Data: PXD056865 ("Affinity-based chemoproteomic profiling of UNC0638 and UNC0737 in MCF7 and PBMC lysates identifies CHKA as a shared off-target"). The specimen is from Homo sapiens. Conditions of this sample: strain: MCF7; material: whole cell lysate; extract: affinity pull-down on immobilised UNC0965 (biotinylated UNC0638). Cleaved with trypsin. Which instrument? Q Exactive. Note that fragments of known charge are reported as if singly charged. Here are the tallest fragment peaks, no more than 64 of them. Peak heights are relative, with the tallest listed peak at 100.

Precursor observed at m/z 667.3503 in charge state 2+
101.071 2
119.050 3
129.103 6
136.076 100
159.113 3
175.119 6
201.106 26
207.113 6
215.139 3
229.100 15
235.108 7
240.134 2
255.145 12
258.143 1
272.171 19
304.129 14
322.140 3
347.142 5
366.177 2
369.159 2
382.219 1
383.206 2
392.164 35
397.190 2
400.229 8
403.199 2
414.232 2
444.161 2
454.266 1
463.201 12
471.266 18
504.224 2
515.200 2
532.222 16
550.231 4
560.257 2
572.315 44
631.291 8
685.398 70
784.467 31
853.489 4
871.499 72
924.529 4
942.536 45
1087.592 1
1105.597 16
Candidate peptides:
* MPFSSLIGQTPR - 0.55
* MPFSSLIGTQPR - 0.25
These differ by one swap of neighbours.
Neutral mass: 1332.686 Da
Ions assigned, taking the likeliest candidate: y8 = 871.499, y7 = 784.467, a2 = 201.106, y2 = 272.171, b5-H2O = 532.222, y10 = 1105.597, b2 = 229.100, int. FSS-H2O = 304.129, b4 = 463.201, y2-NH3 = 255.145, y1 = 175.119, b5 = 550.231, y8-H2O = 853.489, int. FSS = 322.140, Q immonium = 101.071, y10-H2O = 1087.592